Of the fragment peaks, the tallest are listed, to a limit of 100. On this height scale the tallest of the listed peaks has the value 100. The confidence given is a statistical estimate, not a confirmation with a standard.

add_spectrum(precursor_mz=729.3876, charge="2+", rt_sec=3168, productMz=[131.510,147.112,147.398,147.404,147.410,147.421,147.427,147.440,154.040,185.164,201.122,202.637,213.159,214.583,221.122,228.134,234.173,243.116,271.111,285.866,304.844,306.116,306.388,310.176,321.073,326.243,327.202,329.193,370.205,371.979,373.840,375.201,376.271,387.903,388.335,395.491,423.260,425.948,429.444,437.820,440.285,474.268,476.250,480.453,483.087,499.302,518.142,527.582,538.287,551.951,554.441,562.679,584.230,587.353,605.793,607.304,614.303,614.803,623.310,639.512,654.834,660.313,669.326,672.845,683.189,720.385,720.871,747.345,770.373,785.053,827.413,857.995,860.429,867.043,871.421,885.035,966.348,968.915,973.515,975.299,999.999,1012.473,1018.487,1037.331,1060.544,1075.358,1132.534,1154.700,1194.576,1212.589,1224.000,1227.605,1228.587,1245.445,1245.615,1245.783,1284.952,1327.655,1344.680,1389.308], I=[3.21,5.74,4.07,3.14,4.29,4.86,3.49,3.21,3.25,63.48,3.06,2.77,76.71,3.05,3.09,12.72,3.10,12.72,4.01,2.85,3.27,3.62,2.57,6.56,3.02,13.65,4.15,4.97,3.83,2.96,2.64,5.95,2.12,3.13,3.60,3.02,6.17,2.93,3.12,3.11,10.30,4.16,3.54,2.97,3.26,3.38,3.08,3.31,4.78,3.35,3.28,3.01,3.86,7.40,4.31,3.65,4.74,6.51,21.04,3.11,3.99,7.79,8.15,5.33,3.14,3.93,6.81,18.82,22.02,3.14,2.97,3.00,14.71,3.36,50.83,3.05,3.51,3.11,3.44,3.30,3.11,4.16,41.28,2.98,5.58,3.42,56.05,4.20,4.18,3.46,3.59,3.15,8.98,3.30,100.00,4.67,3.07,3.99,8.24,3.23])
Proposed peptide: IVLNFTTMDLYK
Chance of being right: 0.99
PTMs: none
Chemical formula: C68H108N14O19S
Theoretical neutral mass: 1456.7636 Da
Error: -2.0 ppm
Observed mass: 1456.761 Da
Ions assigned: 147.112 (y(1)), 185.164 (a(2)), 213.159 (b(2)), 228.134 (int(LN)), 310.176 (y(2)), 326.243 (b(3)), 327.202 (int(VLN)), 375.201 (int(LNF)), 423.260 (y(3)), 440.285 (b(4)), 474.268 (int(VLNF)), 476.250 (int(LNFT)), 538.287 (y(4)), 587.353 (b(5)), 614.303 (y(10)-H2O++), 614.803 (y(10)-NH3++), 623.310 (y(10)++), 669.326 (y(5)), 672.845 (y(11)++), 720.385 (parent-H2O++), 720.871 (parent-NH3++), 770.373 (y(6)), 871.421 (y(7)), 1018.487 (y(8)), 1132.534 (y(9)), 1227.605 (y(10)-H2O), 1228.587 (y(10)-NH3), 1245.615 (y(10)), 1327.655 (y(11)-NH3), 1344.680 (y(11))

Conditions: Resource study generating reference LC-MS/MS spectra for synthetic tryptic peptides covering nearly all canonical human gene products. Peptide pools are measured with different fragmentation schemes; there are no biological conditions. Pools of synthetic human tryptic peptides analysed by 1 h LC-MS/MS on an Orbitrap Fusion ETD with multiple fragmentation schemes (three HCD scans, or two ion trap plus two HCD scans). The sample: run type: standard. Fragmentation was carried out by HCD. The peptides are synthetic standards.